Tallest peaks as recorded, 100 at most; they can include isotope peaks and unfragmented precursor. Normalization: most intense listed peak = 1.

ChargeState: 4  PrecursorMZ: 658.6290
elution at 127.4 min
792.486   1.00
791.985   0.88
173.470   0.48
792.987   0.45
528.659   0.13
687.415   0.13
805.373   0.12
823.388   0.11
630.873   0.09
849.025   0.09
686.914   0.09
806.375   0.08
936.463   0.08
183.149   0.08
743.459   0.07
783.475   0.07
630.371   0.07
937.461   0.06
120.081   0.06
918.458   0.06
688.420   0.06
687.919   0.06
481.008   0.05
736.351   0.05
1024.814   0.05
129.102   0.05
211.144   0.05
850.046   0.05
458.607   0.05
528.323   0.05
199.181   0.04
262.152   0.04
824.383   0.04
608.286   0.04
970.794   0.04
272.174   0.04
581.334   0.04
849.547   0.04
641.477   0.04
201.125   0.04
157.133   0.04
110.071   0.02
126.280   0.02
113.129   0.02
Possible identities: {"HPVLC[+58.0055]QSLLPILVQHITGPVRPR": "90%"}
Calculated monoisotopic mass: 2630.4843 Da
Mass error: +1.0 ppm
Share of listed intensity explained: 70%
Backbone bonds with an ion: 9 of 22
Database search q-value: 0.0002
Protein: Myb-binding protein 1A (MYBBP1A, Q9BQG0)
Location: 1005-1027
Protein's organism: Homo sapiens
Fragment annotation: 110.071 imm H; 272.174 y(2); 528.323 y(14)+++; 608.286 b(5); 630.371 y(11)++; 630.873 y(11)++ 13C; 686.914 y(12)++; 687.415 y(12)++ 13C; 687.919 y(12)++ 13C2; 688.420 internal PILVQH; 736.351 b(6); 743.459 y(13)++; 783.475 y(14)-NH3++; 791.985 y(14)++; 792.486 y(14)++ 13C; 792.987 y(14)++ 13C2; 805.373 b(7)-H2O; 806.375 b(7)-H2O 13C; 823.388 b(7); 918.458 b(8)-H2O; 936.463 b(8); 937.461 b(8) 13C

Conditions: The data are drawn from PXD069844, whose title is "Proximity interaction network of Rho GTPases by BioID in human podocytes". The sample analysed here came from Homo sapiens. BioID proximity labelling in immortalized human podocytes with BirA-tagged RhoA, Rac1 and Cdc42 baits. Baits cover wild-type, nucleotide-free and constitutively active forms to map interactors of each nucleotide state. Conditions of this sample: material: immortalized podocytes, streptavidin pulldown. Cleaved with trypsin. Source instrument: Orbitrap Fusion.